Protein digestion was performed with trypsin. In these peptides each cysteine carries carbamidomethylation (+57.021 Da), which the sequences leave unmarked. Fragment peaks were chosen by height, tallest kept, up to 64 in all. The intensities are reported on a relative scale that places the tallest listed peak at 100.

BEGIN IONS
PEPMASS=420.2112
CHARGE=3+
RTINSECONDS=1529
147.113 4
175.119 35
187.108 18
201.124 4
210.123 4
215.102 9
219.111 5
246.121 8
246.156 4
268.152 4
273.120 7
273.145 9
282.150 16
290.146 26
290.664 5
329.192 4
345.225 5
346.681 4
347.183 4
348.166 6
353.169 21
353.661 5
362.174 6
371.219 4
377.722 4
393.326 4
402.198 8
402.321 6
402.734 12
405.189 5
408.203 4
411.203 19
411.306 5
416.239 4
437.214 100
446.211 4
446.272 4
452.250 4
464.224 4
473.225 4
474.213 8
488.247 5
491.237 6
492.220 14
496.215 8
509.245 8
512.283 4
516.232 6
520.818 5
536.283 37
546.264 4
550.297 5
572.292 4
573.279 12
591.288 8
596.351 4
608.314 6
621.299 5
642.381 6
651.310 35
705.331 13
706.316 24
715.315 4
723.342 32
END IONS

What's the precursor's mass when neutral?
Multiplying (m/z − 1.00728) by 3 gives a neutral mass of 1257.612 Da.

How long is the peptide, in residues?
Length: 11 residues.

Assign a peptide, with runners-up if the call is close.
QVHGSVDVFDR (prob. 99%)

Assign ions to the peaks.
175.119 = y1+ | 187.108 = SV internal | 210.123 = b2-H2O+ | 215.102 = VD internal | 219.111 = y3++ | 246.121 = b5-H2O++ | 273.120 = y2-NH3+ | 290.146 = y2+ | 347.183 = b3-H2O+ | 348.166 = b3-NH3+ | 353.169 = b7-H2O++ | 353.661 = b7-NH3++ | 362.174 = b7++ | 405.189 = b4-NH3+ | 437.214 = y3+ | 491.237 = b5-H2O+ | 492.220 = b5-NH3+ | 509.245 = b5+ | 536.283 = y4+ | 591.288 = b6-NH3+ | 608.314 = b6+ | 651.310 = y5+ | 705.331 = b7-H2O+ | 706.316 = b7-NH3+ | 723.342 = b7+

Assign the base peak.
m/z 437.214 is assigned as y3+, that is, the last 3 residues (FDR), charge 1+.

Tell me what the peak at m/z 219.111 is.
m/z 219.111 is identified as y3++, representing the last 3 residues (FDR), charge 2+.

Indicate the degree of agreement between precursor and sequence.
A theoretical m/z of 420.2107 puts the error at +1.2 ppm.

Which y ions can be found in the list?
y1, y2, y3, y4 and y5.